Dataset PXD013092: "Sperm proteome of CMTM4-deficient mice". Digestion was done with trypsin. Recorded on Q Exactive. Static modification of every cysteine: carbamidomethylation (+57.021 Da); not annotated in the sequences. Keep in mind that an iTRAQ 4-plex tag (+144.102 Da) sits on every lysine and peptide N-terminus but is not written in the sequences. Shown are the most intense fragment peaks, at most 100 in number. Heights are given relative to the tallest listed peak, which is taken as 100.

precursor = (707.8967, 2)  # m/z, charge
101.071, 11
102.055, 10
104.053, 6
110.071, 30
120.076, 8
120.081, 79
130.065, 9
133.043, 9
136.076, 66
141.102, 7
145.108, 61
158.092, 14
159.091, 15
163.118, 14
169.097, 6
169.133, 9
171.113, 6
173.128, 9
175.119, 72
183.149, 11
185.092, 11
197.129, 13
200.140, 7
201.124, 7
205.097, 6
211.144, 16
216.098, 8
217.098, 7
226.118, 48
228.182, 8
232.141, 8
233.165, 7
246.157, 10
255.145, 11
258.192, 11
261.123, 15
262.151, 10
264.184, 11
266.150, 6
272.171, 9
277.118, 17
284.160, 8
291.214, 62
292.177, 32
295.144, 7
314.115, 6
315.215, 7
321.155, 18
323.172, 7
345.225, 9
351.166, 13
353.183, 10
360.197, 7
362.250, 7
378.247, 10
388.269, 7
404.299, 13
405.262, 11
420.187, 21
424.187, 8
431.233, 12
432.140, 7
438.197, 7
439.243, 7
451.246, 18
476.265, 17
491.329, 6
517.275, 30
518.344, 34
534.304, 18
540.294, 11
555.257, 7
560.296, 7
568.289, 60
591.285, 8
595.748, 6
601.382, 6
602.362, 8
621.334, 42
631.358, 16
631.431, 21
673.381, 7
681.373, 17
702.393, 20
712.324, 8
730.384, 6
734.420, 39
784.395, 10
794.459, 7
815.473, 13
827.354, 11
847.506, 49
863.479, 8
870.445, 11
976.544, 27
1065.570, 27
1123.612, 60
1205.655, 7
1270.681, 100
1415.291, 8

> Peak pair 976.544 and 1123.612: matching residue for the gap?
The residue matching the gap of 147.068 is phenylalanine (F), residue mass 147.068.

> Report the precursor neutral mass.
1413.779 Da, the result of (m/z minus 1.00728) times 2.

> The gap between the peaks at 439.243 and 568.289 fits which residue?
Taking the difference yields 129.046, in agreement with glutamate (E), residue mass 129.043.

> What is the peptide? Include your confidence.
FFEILSPVYR (confidence 99%)

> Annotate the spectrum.
102.055	imm(E)
120.081	imm(F)
136.076	imm(Y)
145.108	intact tag
158.092	y1-NH3
175.119	y1
264.184	a1
266.150	internal-SPV-H2O
284.160	internal-SPV
292.177	b1
321.155	y2-NH3
439.243	b2
517.275	y4-NH3
534.304	y4
540.294	a3
568.289	b3
621.334	y5
681.373	b4
734.420	y6
794.459	b5
847.506	y7
863.479	b6-H2O
976.544	y8
1123.612	y9

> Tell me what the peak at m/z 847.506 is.
m/z 847.506: y7, the last 7 residues (ILSPVYR), charge 1+.

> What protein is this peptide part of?
Focal adhesion kinase 1 (Ptk2, P34152), residues 243 to 252.